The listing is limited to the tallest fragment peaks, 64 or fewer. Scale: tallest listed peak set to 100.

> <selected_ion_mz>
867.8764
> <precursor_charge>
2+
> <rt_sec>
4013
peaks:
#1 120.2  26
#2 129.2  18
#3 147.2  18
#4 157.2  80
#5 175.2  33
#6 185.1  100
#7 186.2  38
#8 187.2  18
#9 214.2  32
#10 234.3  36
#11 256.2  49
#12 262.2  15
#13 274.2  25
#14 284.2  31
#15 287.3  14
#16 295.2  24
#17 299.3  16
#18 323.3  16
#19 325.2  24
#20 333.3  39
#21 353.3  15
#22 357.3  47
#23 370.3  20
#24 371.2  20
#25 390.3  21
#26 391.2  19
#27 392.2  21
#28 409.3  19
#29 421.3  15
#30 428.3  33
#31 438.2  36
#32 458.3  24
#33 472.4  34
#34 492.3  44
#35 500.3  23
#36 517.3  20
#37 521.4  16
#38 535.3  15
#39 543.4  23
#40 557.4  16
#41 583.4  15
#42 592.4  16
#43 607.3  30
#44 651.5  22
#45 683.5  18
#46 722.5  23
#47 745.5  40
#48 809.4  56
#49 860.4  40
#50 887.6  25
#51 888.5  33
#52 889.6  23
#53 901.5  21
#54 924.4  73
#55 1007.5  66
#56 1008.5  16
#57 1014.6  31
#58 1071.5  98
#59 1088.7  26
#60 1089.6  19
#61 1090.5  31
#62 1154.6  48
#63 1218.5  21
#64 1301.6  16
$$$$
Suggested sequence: ALANFM[Oxidation]FDSDDAM[Oxidation]VR - confident, 99%
Theoretical neutral mass: 1733.7389 Da | Matched intensity: 39% | Cleavages seen: 13 of 14 | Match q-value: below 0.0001 | Precursor neutral mass: 1733.738 Da | Residues the ladder does not order: A1-L2
Peak assignments:
120.2 immonium F
157.2 a2 or y1-H2O
175.2 y1
185.1 b2
256.2 b3
274.2 y2
370.3 b4
421.3 y3
492.3 y4
500.3 b5-NH3
517.3 b5
607.3 y5
683.5 y11²⁺
722.5 y6
809.4 y7
924.4 y8
1071.5 y9
1218.5 y10

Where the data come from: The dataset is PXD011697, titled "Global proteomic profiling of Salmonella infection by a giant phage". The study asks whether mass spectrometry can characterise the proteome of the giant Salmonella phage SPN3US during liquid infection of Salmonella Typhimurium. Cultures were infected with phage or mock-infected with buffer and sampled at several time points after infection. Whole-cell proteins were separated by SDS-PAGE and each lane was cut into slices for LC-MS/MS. Sample details: organism: Salmonella enterica serovar Typhimurium; material: cells; medium: M9CA medium with glucose. The protein sample was treated with trypsin for digestion. MS instrument: Orbitrap Fusion Lumos. MS2 resolution: low (0.5 m/z tolerance).